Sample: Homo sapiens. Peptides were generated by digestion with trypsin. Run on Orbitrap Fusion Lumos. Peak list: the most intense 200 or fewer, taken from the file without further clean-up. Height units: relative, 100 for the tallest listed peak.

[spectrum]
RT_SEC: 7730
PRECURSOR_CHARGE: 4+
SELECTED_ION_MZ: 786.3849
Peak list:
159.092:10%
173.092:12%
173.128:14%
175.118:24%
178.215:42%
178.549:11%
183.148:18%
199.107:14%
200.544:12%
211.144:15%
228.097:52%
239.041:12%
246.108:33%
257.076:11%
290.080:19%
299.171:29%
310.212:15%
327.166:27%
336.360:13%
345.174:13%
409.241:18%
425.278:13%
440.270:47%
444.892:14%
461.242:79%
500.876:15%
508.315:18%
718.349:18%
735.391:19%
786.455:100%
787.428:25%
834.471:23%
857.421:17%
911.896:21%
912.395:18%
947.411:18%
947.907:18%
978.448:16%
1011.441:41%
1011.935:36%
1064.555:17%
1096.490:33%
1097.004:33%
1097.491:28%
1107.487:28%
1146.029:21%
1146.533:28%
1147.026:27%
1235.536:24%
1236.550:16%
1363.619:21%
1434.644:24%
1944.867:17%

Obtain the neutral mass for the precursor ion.
That works out to 3141.510 Da: (m/z − 1.00728) × 4.

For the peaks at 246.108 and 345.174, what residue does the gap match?
For a gap of 99.066, the match is valine (V), with residue mass 99.068.

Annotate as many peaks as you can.
y1 +R 175.118 | y3 +HK 440.270 | y7 978.448 | y8 +E 1107.487 | y9 +Q 1235.536 | y10 +Q 1363.619 | y11 +A 1434.644 | y14 2+ +C[Carbamidomethyl]EV 911.896 | y15 2+ +A 947.411 | y17 2+ +GA 1011.441 | y19 2+ +GL 1096.490 | y20 2+ +V 1146.029 | b3 +SGT 246.108 | b4 +V 345.174 | b3-H2O 228.097 | b4-H2O 327.166 | b8-H2O 735.391 | b9-H2O 834.471 | int. PL-CO 183.148 | int. PT 199.107 | int. PL 211.144 | int. C[Carbamidomethyl]E 290.080 | int. VAQ 299.171 | int. PLV 310.212 | int. PTPL 409.241 | int. PTPLV 508.315 | y14 2+ isotope 912.395 | y15 2+ isotope 947.907 | y17 2+ isotope 1011.935 | y20 2+ isotope 1146.533 | y20 2+ 2nd isotope 1147.026 | y9 isotope 1236.550

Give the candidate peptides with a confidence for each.
1. SGTVPTPLVVGLGAAC[Carbamidomethyl]EVAQQEMEYDHKR - confident, 99%

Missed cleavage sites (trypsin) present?
Uncut after K28; total 1.

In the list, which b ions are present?
b3 and b4.

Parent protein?
Cysteine desulfurase (NFS1, Q9Y697), residues 293 to 321.